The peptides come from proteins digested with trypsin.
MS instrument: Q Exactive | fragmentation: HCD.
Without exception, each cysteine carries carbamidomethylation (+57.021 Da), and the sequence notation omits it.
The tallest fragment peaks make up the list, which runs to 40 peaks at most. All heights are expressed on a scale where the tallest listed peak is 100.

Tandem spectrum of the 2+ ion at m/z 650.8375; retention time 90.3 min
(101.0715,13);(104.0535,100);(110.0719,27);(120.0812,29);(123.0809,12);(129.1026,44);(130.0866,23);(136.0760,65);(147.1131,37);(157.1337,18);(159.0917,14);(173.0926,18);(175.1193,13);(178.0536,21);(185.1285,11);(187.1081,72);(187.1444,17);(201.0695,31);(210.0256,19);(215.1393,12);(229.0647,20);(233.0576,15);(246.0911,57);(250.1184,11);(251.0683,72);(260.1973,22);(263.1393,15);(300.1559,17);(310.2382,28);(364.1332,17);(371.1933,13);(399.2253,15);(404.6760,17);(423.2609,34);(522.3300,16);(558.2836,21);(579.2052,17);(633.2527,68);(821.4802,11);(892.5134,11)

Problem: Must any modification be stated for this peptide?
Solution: No, none to report.

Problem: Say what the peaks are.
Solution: 104.0535 is imm. M, 129.1026 is y1-H2O, 130.0866 is y1-NH3, 136.0760 is imm. Y, 147.1131 is y1, 229.0647 is b2-NH3, 246.0911 is b2, 260.1973 is y2, 300.1559 is DAI internal, 371.1933 is ADAI internal, 399.2253 is DAIV internal, 423.2609 is y3, 522.3300 is y4, 821.4802 is y7, 892.5134 is y8

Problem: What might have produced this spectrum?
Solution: MNYADAIVYLK (confidence 99%)

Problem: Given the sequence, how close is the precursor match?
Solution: By calculation the m/z is 650.8339, which means an error of +5.5 ppm.

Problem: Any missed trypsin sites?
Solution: No missed cleavages.